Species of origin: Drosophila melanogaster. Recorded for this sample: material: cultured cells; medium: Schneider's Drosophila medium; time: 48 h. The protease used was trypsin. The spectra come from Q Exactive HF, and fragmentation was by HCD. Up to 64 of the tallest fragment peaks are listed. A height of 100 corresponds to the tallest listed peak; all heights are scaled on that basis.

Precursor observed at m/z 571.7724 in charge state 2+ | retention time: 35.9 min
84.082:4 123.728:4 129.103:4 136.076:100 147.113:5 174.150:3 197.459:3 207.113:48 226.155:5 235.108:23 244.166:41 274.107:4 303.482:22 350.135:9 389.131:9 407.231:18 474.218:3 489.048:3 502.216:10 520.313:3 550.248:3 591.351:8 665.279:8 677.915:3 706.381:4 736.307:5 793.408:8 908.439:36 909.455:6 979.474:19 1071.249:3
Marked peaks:
| m/z | ion |
|---|---|
| 147.113 | y1 +K |
| 244.166 | y2 +P |
| 407.231 | y3 +Y |
| 520.313 | y4 +L |
| 591.351 | y5 +A |
| 706.381 | y6 +D |
| 793.408 | y7 +S |
| 908.439 | y8 +D |
| 979.474 | y9 +A |
| 235.108 | b2 +YA |
| 350.135 | b3 +D |
| 736.307 | b7 |
| 129.103 | y1-H2O |
| 226.155 | y2-H2O |
| 207.113 | a2 |
| 389.131 | int ADSD |
| 84.082 | imm. K-NH3 |
| 136.076 | imm. Y |
Proposed peptides:
#1 YADSDALYPK (prob. 99%)
Modifications: none
Molecular formula: C52H75N11O18
Calculated monoisotopic mass: 1141.5292 Da
Mass error: +1.0 ppm
Intensity explained: 82%
Bond coverage: 9 of 9
Observed mass: 1141.530 Da